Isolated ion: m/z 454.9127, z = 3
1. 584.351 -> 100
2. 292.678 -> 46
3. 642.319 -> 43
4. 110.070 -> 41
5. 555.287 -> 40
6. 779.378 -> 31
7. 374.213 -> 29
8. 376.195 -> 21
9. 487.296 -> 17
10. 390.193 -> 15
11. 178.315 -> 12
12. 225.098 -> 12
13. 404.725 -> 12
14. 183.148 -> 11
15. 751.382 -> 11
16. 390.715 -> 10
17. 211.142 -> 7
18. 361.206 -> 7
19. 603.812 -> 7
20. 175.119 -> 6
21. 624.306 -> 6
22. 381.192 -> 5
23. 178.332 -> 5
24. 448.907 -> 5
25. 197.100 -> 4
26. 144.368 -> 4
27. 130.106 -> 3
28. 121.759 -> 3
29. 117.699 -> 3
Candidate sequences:
1. RPSVDSHPIAQR | high
PTMs: none | Chemical formula: C57H95N21O18 | Monoisotopic mass: 1361.7164 Da | Precursor mass error: -0.1 ppm | Intensity explained: 87% | Cleavages seen: 7 of 11 | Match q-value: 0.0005 | Measured neutral mass: 1361.716 Da
Peak assignments:
1. 584.351 -> 100 [y5+]
2. 292.678 -> 46 [y5++]
3. 642.319 -> 43 [b6+]
4. 110.070 -> 41 [imm H]
5. 555.287 -> 40 [b5+]
6. 779.378 -> 31 [b7+]
7. 374.213 -> 29 [y3+]
8. 376.195 -> 21 [unknown]
9. 487.296 -> 17 [y4+]
10. 390.193 -> 15 [b7++]
11. 178.315 -> 12 [unknown]
12. 225.098 -> 12 [int(SH)]
13. 404.725 -> 12 [y7++]
14. 183.148 -> 11 [int(PI-CO)]
15. 751.382 -> 11 [a7+]
16. 390.715 -> 10 [unknown]
17. 211.142 -> 7 [int(PI)]
18. 361.206 -> 7 [y6++]
19. 603.812 -> 7 [y11++]
20. 175.119 -> 6 [y1+]
21. 624.306 -> 6 [b6-H2O+]
22. 381.192 -> 5 [b7-H2O++]
23. 178.332 -> 5 [unknown]
24. 448.907 -> 5 [parent-H2O+++]
25. 197.100 -> 4 [unknown]
26. 144.368 -> 4 [unknown]
27. 130.106 -> 3 [unknown]
28. 121.759 -> 3 [unknown]
29. 117.699 -> 3 [unknown]

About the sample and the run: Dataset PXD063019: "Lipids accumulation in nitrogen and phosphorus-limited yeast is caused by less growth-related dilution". Species in the dataset: Yarrowia lipolytica and Rhodotorula toruloides. Sample conditions: strain: IFO0880; material: cells; method: label-free data-dependent acquisition, Orbitrap Fusion Lumos. Enzyme: trypsin. MS/MS fragmentation: HCD.